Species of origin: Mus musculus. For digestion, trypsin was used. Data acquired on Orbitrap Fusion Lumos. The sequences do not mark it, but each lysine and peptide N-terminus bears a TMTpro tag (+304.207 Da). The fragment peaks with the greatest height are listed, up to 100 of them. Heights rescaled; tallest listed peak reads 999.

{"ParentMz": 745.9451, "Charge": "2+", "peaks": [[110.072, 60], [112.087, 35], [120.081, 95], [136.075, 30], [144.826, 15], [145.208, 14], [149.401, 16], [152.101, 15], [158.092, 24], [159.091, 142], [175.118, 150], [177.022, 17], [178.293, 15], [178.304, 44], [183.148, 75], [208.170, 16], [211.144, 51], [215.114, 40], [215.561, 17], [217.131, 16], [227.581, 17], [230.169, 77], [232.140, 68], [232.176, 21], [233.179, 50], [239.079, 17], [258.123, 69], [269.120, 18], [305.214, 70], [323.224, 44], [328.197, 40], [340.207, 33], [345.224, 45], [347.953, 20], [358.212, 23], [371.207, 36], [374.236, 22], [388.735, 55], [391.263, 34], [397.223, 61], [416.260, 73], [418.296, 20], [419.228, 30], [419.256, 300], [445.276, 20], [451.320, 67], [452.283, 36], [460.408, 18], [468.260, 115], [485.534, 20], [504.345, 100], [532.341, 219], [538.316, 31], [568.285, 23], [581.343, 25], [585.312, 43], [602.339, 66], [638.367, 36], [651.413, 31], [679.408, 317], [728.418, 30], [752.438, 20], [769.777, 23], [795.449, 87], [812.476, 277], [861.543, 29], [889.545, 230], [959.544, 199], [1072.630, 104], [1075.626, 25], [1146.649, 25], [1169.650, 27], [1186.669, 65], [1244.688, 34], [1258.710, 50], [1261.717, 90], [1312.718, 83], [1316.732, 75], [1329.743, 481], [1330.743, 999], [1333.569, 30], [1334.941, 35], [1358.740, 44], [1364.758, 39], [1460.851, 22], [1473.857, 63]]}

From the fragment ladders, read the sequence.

Neutral precursor mass: 1489.876 Da, from m/z 745.9451 at charge 2+.

Start at 19.018 (water plus a proton) and follow the y series from the C-terminus:
y1 175.118: +156.100 = R
y2 232.140: +57.022 = G
y3 345.224: +113.084 = L/I
y4 416.260: +71.036 = A
y5 602.339: +186.079 = W
y7 812.476: +210.137 = possibly L/I + P
y8 959.544: +147.068 = F
y9 1072.630: +113.086 = L/I
Mass difference, last y ion to MH+: 418.25 = N with the terminal +304.21

Here is the b series, read from the N-terminus and starting from a proton (1.007):
b1 419.256: +418.249 = N with the terminal +304.21
b2 532.341: +113.085 = L/I
b3 679.408: +147.067 = F
b5 889.545: +210.137 = possibly L/I + P
b6 1075.626: +186.081 = W

So far the sequence reads NLF(210.137 Da)WALGR, with masses in place of the unread parts. L is written for L/I.

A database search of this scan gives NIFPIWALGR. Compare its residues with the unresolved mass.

PI weighs 210.137, for the gap of 210.137.
Total: 1489.873 Da calculated, 1489.876 Da from the precursor.

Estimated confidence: secure
What each peak is: R-NH3 immonium = 112.09, F immonium = 120.08, y_1-NH3 = 158.09, W immonium = 159.09, y_1 = 175.12, int(PI-CO) = 183.15, int(PI) = 211.14, y_2-NH3 = 215.11, y_2 = 232.14, int(WA) = 258.12, whole tag = 305.21, y_3-NH3 = 328.20, y_3 = 345.22, y_6 2+ = 358.21, int(IWA) = 371.21, a_1 = 391.26, int(PIW) = 397.22, y_4 = 416.26, b_1 = 419.26, int(PIWA) = 468.26, a_2 = 504.35, b_2 = 532.34, int(PIWAL) = 581.34, y_5-NH3 = 585.31, y_5 = 602.34, int(PIWALG) = 638.37, a_3 = 651.41, b_3 = 679.41, y_7-NH3 = 795.45, y_7 = 812.48, b_5 = 889.55, y_8 = 959.54, y_9 = 1072.63, b_6 = 1075.63